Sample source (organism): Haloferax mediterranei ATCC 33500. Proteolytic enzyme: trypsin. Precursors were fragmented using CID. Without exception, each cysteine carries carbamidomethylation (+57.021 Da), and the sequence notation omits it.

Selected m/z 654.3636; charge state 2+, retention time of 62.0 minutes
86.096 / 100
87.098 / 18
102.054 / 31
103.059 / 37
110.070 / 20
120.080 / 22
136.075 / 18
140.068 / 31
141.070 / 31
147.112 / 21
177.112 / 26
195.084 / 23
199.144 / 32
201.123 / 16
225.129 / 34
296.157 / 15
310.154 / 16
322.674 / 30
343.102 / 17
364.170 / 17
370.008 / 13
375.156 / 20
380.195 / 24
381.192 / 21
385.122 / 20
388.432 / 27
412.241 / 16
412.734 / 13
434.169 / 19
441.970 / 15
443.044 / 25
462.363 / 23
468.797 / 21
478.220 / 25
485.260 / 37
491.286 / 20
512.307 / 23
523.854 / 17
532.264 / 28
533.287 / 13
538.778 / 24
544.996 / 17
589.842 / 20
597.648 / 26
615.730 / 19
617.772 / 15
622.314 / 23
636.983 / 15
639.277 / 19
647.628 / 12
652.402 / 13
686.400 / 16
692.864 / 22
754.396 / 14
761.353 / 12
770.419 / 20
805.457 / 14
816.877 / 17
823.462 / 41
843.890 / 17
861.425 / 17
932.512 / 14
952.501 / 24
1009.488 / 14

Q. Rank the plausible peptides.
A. {"[Acetyl]-SIIEHPLVTEK": "high, 99%"}

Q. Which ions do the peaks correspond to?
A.
L/I immonium: 86.096
L/I immonium isotope: 87.098
a1: 102.054
H immonium: 110.070
y1: 147.112
y7^2+: 412.241
b4: 485.260
y9^2+: 533.287
y10^2+: 589.842
b5: 622.314
y6: 686.400
y7-18: 805.457
y7: 823.462
y8: 952.501

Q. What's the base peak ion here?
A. The ion observed at m/z 86.096 is L/I immonium. It represents the immonium ion of leucine or isoleucine.

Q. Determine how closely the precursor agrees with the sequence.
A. Against the calculated m/z of 654.3639, the error is -0.5 ppm.

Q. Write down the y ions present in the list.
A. y1, y6, y7, y8, y9 and y10.